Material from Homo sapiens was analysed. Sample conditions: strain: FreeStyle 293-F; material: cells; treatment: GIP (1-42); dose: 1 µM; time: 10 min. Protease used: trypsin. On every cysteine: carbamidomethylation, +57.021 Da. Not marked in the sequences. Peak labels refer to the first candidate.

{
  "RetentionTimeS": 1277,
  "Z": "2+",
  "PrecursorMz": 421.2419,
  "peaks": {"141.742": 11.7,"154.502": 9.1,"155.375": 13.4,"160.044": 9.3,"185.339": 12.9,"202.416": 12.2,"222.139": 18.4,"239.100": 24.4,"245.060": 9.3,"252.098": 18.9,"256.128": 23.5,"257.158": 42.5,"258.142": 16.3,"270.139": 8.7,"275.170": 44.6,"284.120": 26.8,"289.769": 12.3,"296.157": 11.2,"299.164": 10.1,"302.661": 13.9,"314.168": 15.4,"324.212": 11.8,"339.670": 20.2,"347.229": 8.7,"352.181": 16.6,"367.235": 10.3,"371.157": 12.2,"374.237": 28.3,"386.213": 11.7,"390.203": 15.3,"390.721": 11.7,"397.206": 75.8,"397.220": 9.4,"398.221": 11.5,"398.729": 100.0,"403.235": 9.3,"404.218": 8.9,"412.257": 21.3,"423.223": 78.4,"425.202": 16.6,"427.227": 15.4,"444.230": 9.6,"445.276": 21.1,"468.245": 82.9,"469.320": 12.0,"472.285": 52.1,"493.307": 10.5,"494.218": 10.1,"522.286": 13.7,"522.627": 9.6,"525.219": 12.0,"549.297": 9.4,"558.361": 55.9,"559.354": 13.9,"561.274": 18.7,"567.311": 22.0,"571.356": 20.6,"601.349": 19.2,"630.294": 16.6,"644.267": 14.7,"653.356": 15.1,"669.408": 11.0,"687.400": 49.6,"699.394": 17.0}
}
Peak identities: y2 +QK = 275.17, y3 +V = 374.24, y4 +A = 445.28, b3 +MHK = 397.21, b4 +A = 468.25, b5 +V = 567.31, y2-NH3 = 258.14, b5-H2O = 549.30, b6-NH3++ = 339.67
Ranked matches:
1. MHKAVQK	70%
2. none of these	30%
Neutral mass: 840.469 Da